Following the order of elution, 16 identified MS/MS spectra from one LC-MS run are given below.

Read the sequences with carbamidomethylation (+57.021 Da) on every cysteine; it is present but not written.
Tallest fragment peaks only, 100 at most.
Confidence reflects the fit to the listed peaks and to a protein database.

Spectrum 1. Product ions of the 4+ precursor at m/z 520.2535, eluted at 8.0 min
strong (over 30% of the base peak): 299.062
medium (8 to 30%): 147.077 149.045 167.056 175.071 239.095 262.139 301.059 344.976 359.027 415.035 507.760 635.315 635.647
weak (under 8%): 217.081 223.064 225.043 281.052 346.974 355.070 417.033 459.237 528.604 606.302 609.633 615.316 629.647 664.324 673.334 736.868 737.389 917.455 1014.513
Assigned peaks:
  147.08 a2
  175.07 b2
  262.14 y2
  459.24 y8^2
  507.76 y9^2
  606.30 b17^3
  615.32 y11^2
  635.32 y17^3
  635.65 y17^3 M+1
  664.32 y18^3
  917.46 y8
  1014.51 y9
Putative IDs:
  SSSTDQKDSKPPEKATEDK (confidence 90%)

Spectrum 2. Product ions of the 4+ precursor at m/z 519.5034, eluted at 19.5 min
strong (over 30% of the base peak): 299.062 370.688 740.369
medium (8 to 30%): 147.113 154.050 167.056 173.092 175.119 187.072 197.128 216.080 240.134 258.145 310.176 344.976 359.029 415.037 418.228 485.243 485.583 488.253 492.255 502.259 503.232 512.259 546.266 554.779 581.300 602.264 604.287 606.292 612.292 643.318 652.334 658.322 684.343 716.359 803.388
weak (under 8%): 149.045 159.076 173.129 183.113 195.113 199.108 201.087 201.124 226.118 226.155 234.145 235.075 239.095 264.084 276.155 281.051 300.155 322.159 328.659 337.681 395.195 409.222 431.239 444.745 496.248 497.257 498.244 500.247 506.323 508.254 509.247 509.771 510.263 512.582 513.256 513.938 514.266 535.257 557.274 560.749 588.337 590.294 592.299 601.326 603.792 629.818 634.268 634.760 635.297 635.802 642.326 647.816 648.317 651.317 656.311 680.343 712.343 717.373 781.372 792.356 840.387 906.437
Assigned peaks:
  147.11 y1
  234.15 y2
  409.22 b7-H2O^2
  418.23 b7^2
  444.75 b8-H2O^2
  488.25 b9-H2O^2
  497.26 b9^2
  506.32 b4
  546.27 b10-NH3^2
  554.78 b10^2
  581.30 y5
  588.34 y6-CH4SO
  612.29 b11^2
  635.30 y6-NH3
  647.82 b12^2
  648.32 b12^2 M+1
  652.33 y6
  712.34 b13^2
  781.37 y7
Putative IDs:
  RLVHQNSASDDAEASM[+15.9949]ISK (confidence 99%)

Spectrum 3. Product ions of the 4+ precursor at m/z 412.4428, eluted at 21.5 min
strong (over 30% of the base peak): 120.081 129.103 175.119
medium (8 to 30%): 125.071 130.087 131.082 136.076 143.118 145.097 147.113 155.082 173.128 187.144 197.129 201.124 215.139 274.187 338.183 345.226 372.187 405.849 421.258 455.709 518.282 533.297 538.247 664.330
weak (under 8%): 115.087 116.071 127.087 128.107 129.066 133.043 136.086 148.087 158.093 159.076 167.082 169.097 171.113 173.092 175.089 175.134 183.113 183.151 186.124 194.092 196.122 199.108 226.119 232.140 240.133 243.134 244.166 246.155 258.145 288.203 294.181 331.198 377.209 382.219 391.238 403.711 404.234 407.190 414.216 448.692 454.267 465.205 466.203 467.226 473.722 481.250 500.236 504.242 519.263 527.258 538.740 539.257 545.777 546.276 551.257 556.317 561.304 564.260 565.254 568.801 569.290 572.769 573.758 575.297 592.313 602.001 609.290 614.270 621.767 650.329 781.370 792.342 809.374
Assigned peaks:
  120.08 F immonium
  133.04 C(cam) immonium
  158.09 y1-NH3
  175.09 a2
  175.12 y1
  274.19 y2
  372.19 AGKD internal
  404.23 y3-NH3
  421.26 y3
  465.21 y8-NH3^2
  473.72 y8^2
  518.28 y4-NH3
  564.26 y10-NH3^2
  572.77 y10^2
  575.30 y5-NH3
  592.31 y5
  621.77 y11-NH3^2
  792.34 y7-NH3
  809.37 y7
Putative IDs:
  MAGKDPTHGCGNFVR (confidence 99%)

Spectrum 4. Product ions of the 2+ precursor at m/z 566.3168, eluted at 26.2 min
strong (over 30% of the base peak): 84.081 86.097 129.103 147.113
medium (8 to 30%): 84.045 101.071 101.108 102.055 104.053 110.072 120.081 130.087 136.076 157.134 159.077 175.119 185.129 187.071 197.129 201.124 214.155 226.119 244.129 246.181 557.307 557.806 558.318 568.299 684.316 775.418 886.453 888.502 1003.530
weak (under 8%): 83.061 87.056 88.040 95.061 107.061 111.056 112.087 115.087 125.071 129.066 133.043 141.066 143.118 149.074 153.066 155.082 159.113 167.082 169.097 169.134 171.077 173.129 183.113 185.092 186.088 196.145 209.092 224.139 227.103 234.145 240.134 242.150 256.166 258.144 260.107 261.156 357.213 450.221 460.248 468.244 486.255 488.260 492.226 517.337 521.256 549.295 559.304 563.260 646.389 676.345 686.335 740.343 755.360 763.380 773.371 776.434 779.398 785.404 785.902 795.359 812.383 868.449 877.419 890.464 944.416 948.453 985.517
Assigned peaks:
  84.05 E-H2O immonium
  84.08 K-NH3 immonium
  86.10 L/I immonium
  88.04 D immonium
  101.11 a1
  102.06 E immonium
  129.10 y1-H2O
  130.09 y1-NH3
  147.11 y1
  226.12 b2-H2O
  227.10 b2-NH3
  244.13 b2
  246.18 y2
  357.21 b3
  468.24 b4-H2O
  486.26 b4
  517.34 y5
  557.31 prec-H2O^2
  557.81 prec-NH3^2
  686.34 b6
  755.36 b7-H2O
  773.37 b7
  775.42 y7
  868.45 b8-H2O
  886.45 b8
  888.50 y8
  985.52 b9
  1003.53 y9
Putative IDs:
  KDIEEASLVK (confidence 99%)

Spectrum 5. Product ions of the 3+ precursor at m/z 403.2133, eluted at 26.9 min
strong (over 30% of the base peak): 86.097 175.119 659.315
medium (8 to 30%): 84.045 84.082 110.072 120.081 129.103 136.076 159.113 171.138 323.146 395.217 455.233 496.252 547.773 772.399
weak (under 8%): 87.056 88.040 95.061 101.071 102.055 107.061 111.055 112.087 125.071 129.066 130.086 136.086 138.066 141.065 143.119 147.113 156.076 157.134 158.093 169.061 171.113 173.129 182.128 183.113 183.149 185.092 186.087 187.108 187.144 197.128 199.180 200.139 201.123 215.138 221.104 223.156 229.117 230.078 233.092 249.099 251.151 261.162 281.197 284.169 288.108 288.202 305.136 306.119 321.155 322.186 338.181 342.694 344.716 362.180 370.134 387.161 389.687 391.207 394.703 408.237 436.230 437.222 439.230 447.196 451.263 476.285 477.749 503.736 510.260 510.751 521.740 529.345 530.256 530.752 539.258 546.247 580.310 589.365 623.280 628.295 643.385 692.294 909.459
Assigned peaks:
  84.05 Q-NH3 immonium
  86.10 L/I immonium
  101.07 Q immonium
  110.07 H immonium
  112.09 R-NH3 immonium
  136.08 Y immonium
  143.12 a2
  158.09 y1-NH3
  171.11 b2
  175.12 y1
  186.09 GQ internal
  223.16 HL-CO internal
  251.15 HL internal
  321.16 y2-NH3
  323.15 GQH internal
  338.18 y2
  408.24 a4
  436.23 b4
  439.23 y3
  455.23 y7^2
  496.25 y4
  510.26 y8-H2O^2
  510.75 y8-NH3^2
  539.26 y9-NH3^2
  547.77 y9^2
  659.32 y5
  772.40 y6
  909.46 y7
Putative IDs:
  LGQHLYGTYR (confidence 99%)

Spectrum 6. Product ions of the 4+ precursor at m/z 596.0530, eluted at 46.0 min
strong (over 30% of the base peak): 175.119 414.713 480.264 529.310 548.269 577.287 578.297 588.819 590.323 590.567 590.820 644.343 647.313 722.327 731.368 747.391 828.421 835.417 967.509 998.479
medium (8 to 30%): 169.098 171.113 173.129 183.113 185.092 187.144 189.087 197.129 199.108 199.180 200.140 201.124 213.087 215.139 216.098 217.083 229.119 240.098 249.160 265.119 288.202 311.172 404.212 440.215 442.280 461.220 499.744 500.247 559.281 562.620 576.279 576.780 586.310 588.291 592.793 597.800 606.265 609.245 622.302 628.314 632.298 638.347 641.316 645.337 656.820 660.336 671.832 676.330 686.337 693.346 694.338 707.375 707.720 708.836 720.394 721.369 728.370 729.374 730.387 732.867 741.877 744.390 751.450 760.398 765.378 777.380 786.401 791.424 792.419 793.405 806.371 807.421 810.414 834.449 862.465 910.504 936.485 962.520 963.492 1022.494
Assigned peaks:
  171.11 b2
  175.12 y1
  288.20 y2
  414.71 y8^2
  442.28 y4
  529.31 y5
  592.79 b11^2
  622.30 b6
  641.32 y13-NH3^2
  644.34 y6
  647.31 b19^3
  731.37 y7
  732.87 b14-H2O^2
  741.88 b14^2
  777.38 b15^2
  810.41 y8-H2O
  828.42 y8
Putative IDs:
  LGDQHADKAFTIQGAPSDSGPLR (confidence 99%)

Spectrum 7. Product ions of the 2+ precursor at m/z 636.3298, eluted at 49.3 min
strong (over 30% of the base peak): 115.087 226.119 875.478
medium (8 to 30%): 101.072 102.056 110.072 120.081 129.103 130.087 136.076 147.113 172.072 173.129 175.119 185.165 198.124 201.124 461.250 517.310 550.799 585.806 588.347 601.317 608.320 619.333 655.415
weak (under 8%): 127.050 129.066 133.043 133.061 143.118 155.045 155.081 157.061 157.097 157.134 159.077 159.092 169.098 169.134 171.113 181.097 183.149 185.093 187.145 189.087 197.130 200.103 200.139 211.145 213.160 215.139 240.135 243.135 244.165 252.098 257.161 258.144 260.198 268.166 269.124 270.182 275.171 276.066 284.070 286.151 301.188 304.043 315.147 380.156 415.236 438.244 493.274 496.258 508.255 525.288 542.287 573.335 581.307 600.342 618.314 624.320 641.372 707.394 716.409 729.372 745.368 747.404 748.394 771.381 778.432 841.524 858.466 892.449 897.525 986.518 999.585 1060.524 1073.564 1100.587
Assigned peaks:
  101.07 Q immonium
  120.08 F immonium
  129.10 y1-H2O
  130.09 y1-NH3
  147.11 y1
  155.05 b2-NH3
  159.09 W immonium
  172.07 b2
  252.10 b3-NH3
  257.16 y2-H2O
  258.14 y2-NH3
  268.17 PAV internal
  269.12 b3
  275.17 y2
  380.16 b4-NH3
  415.24 PAVF internal
  438.24 y7^2
  461.25 y3
  493.27 PQPAV internal
  542.29 y9-NH3^2
  550.80 y9^2
  601.32 PAVFW internal
  608.32 y4
  707.39 y5
  729.37 PAVFWQ internal
  778.43 y6
  875.48 y7
  986.52 y8-NH3
  1100.59 y9
Putative IDs:
  GNPQPAVFWQK (confidence 99%)

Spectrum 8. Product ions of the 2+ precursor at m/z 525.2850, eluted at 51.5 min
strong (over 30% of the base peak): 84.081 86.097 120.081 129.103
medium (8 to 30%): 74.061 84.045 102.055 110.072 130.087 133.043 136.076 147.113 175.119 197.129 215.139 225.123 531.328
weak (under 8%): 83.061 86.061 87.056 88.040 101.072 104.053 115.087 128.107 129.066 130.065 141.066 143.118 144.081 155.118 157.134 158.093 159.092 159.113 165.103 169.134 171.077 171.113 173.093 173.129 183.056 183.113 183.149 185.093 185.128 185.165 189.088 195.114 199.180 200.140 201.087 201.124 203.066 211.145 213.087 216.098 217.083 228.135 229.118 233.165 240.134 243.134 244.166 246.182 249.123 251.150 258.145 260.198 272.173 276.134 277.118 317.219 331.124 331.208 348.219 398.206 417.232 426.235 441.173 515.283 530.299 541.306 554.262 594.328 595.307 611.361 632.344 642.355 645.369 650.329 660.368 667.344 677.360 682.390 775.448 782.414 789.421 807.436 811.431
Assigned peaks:
  74.06 T immonium
  84.05 E-H2O immonium
  86.10 L/I immonium
  102.06 a1
  120.08 F immonium
  158.09 y1-NH3
  175.12 y1
  215.14 a2
  225.12 b2-H2O
  240.13 TVG-H2O internal
  243.13 b2
  258.15 TVG internal
  331.21 y3
  531.33 y5
  642.36 y6-H2O
  660.37 y6
  789.42 y7-H2O
  807.44 y7
Putative IDs:
  ELFETVGVR (confidence 98%)

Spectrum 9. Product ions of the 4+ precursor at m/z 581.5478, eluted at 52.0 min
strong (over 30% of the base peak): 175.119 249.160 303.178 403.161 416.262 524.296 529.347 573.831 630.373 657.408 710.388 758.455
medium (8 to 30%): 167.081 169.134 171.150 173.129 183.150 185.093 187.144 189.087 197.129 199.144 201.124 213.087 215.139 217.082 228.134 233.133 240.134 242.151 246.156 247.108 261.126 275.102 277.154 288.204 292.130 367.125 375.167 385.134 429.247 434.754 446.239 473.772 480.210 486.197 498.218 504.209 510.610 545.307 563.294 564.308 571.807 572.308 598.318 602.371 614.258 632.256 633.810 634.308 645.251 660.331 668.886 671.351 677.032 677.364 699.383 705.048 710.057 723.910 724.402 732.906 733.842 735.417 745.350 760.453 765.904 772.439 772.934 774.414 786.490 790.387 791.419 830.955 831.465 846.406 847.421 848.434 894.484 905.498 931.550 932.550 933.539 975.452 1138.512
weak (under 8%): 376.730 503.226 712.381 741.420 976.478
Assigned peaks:
  175.12 y1
  376.73 y6^2
  385.13 b4-H2O
  473.77 y8^2
  498.22 b5-H2O
  524.30 y9^2
  573.83 y10^2
  630.37 y11^2
  645.25 b6-H2O
  710.39 y12^2
  765.90 y13-NH3^2
  774.41 y13^2
  830.96 y14^2
Putative IDs:
  EGDTLM[+15.9949]LQCLVTGHPRPQVR (confidence 90%)
Likely also present: YLAEKYEWDVAEAR [z=3] - y2 246.16, b2 277.15, y4 446.24, y5 545.31, y6 660.33, y8 975.45

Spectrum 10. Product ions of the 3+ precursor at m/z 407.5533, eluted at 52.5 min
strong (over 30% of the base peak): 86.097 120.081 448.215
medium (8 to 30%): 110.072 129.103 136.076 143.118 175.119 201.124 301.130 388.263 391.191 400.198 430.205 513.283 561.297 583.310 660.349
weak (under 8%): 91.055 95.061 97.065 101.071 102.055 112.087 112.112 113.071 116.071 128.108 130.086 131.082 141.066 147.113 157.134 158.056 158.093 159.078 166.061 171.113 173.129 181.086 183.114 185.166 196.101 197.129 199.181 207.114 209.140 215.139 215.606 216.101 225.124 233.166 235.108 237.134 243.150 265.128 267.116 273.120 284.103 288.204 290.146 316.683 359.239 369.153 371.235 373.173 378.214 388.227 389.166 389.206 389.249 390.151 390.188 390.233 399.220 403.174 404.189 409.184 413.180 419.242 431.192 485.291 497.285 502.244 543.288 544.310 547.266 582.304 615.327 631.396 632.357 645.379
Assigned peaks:
  86.10 L/I immonium
  110.07 H immonium
  112.09 R-NH3 immonium
  120.08 F immonium
  131.08 GT-CO internal
  136.08 Y immonium
  141.07 GT-H2O internal
  143.12 LG-CO internal
  158.09 y1-NH3
  159.08 GT internal
  171.11 LG internal
  175.12 y1
  196.10 y3^2
  209.14 HV-CO internal
  215.61 y4-H2O^2
  237.13 HV internal
  273.12 y2-NH3
  290.15 y2
  301.13 b2
  378.21 b6-H2O^2
  391.19 y3
  400.20 b3
  430.21 y4-H2O
  431.19 y4-NH3
  448.22 y4
  497.29 HVLF internal
  513.28 b4
  543.29 y5-H2O
  561.30 y5
  632.36 a5
  660.35 b5
Putative IDs:
  YHVLFLGTDR (confidence 99%)

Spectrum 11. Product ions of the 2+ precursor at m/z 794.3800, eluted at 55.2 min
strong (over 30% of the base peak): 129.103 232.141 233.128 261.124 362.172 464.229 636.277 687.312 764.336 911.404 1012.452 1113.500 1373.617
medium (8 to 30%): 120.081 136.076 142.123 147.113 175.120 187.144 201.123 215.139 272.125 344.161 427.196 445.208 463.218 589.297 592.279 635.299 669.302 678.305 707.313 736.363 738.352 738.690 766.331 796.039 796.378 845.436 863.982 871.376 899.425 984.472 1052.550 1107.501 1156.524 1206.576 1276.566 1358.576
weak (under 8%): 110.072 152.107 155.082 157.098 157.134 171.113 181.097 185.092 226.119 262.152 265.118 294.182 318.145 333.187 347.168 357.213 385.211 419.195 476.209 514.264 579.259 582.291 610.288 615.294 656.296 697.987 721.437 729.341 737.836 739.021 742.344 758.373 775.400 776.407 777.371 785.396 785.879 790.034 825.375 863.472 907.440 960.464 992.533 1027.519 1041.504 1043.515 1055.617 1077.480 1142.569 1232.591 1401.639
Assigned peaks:
  120.08 F immonium
  136.08 Y immonium
  175.12 y1
  187.14 a2
  215.14 b2
  233.13 PY-CO internal
  261.12 PY internal
  262.15 y2
  265.12 YT internal
  294.18 b3-H2O
  333.19 y3
  344.16 TPY-H2O internal
  362.17 TPY internal
  463.22 TPYT internal
  464.23 y4
  579.26 y5
  610.29 PYTTF internal
  636.28 y6
  678.31 y13-H2O^2
  687.31 y13^2
  707.31 y7
  737.84 y14^2
  764.34 y8
  911.40 y9
  1012.45 y10
  1113.50 y11
  1276.57 y12
  1373.62 y13
Putative IDs:
  LTPYTTFGAGDMASR (confidence 99%)

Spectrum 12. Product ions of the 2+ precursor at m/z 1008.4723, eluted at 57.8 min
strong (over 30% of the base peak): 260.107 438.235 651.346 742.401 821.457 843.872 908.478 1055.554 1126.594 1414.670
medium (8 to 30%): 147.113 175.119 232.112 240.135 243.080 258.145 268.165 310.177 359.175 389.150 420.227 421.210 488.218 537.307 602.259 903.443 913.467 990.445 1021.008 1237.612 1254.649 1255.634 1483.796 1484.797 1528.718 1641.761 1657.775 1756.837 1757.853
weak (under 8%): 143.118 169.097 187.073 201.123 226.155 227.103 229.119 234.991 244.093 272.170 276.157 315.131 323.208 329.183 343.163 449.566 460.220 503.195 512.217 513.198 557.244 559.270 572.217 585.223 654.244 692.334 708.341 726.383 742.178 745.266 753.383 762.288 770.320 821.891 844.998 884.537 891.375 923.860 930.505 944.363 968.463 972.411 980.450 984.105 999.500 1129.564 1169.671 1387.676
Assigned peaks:
  147.11 y1
  201.12 VE-CO internal
  229.12 VE internal
  232.11 a2
  240.14 SGI-H2O internal
  244.09 EN internal
  258.15 SGI internal
  260.11 b2
  310.18 y2
  343.16 VEN internal
  359.18 b3
  389.15 CVE internal
  420.23 y3-H2O
  421.21 y3-NH3
  438.24 y3
  460.22 a4
  488.22 b4
  503.20 CVEN internal
  537.31 y4
  602.26 b5
  651.35 y5
  745.27 b6-NH3
  762.29 b6
  821.46 y7
  908.48 y8
  944.36 b8-NH3
  1055.55 y9
  1126.59 y10
  1237.61 y11-NH3
  1254.65 y11
  1414.67 y12
  1528.72 y13
  1657.78 y14
  1756.84 y15
  1757.85 y15 M+1
Putative IDs:
  VCVENCQAFSGINVQYK (confidence 99%)

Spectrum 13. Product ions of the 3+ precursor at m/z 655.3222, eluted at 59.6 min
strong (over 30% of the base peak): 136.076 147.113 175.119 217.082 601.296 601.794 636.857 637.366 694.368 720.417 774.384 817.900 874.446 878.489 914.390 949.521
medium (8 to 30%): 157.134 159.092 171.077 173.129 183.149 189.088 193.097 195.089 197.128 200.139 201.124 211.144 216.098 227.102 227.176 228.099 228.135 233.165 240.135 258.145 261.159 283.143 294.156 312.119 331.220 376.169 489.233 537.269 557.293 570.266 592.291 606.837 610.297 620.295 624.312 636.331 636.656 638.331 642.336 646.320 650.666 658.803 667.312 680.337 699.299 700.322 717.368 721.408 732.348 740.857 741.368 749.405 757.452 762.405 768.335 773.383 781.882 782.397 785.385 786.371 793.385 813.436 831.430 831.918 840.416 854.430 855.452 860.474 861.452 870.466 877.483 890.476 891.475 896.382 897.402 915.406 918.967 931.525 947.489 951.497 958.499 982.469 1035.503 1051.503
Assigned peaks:
  175.12 y1
  189.09 a2
  217.08 b2
  331.22 y2
  636.86 y13^2
  694.37 y14^2
  774.38 y15^2
  817.90 y16^2
  874.45 y17^2
Putative IDs:
  TDLSCDAAAATTILGGDRR (confidence 90%)

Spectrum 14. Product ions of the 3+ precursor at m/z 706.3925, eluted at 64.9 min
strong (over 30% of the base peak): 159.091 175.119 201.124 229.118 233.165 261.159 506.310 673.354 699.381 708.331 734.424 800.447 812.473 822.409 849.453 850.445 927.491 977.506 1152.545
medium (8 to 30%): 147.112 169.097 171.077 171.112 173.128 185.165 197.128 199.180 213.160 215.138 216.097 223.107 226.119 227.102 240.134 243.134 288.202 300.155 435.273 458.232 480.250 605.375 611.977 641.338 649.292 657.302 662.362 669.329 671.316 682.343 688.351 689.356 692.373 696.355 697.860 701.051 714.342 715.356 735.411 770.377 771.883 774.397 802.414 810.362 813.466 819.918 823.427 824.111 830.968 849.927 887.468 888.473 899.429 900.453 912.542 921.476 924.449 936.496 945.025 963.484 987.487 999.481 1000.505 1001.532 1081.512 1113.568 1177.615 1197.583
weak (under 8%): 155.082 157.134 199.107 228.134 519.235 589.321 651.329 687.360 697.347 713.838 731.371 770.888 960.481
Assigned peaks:
  175.12 y1
  201.12 a2
  229.12 b2
  288.20 y2
  300.16 EVA internal
  435.27 y3
  480.25 y8-H2O^2
  506.31 y4
  589.32 y10^2
  605.38 y5
  692.37 b12^2
  734.42 y6
  812.47 b7
  830.97 y14^2
  849.45 y7
  888.47 y15^2
  936.50 y16-NH3^2
  945.03 y16^2
  960.48 y8-NH3
  977.51 y8
  1177.62 y10
Putative IDs:
  VELDKKVQSLQDEVAFLR (confidence 99%)

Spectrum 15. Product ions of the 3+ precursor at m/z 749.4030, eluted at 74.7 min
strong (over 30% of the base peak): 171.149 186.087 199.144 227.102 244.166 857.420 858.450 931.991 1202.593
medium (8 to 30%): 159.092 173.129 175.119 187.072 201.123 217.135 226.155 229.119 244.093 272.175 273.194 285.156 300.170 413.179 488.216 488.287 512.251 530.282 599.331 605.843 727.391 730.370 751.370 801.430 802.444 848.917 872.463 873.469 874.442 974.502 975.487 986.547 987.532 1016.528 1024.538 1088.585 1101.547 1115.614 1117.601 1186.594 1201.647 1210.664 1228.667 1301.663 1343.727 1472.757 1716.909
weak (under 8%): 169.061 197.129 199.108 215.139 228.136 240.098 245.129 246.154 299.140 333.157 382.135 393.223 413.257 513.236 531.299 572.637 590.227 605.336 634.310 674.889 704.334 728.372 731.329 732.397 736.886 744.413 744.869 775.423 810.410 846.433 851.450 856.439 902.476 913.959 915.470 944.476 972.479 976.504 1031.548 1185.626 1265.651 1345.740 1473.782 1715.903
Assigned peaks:
  171.15 a2
  199.14 b2
  226.16 y2-H2O
  244.17 y2
  285.16 VGQ internal
  333.16 GQF internal
  488.22 PFQD internal
  488.29 y4
  531.30 b5
  605.84 y10-H2O^2
  727.39 y12-H2O^2
  775.42 b7
  858.45 y14^2
  931.99 y15^2
  1024.54 y17^2
  1115.61 y9
  1343.73 y11
  1715.90 y14
Putative IDs:
  VVGQFPFQDIELEKQPFPK (confidence 99%)

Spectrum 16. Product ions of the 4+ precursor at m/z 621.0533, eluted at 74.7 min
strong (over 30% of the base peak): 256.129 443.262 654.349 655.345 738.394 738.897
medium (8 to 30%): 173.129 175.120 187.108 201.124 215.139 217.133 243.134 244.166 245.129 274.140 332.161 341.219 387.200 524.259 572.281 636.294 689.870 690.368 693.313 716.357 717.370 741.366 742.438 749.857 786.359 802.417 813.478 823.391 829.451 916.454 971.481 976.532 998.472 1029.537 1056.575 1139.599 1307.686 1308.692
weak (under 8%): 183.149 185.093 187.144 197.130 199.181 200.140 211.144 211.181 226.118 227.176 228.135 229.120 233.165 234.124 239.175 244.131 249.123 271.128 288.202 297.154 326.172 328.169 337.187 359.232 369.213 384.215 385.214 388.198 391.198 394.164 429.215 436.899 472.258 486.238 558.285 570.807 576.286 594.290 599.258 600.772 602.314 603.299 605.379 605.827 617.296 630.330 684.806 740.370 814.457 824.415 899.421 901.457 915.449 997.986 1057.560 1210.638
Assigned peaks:
  175.12 y1
  215.14 a2
  243.13 b2
  387.20 y3
  486.24 y8^2
  524.26 y4
  600.77 y10^2
  636.29 y11^2
  684.81 y12-NH3^2
  693.31 y12^2
  749.86 y13^2
  786.36 y6
  823.39 y14^2
  971.48 y8
  997.99 y17^2
Putative IDs:
  IEPFTTFFLNANDGKFDHPDR (confidence 99%)
Likely also present: SVSIPAPAYYAHLVAFR [z=3] - b2 187.11, b3 274.14, y5 605.38, y6 742.44, y7 813.48, y8 976.53, y9 1139.60, y10 1210.64, y11 1307.69

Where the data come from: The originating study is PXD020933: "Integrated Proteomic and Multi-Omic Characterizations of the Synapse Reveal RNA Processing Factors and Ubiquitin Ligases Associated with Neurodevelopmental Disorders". Organisms in this study: Homo sapiens and Mus musculus. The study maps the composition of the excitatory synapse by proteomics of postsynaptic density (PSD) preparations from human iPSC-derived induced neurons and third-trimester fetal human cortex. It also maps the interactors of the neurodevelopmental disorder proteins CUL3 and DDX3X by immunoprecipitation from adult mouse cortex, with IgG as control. Experimental condition: strain: hiPSC-derived induced neurons; material: induced neurons; time: 3 weeks; extract: postsynaptic density fraction. Peptides were generated by digestion with trypsin. The instrument was Q Exactive, and the fragmentation method was HCD.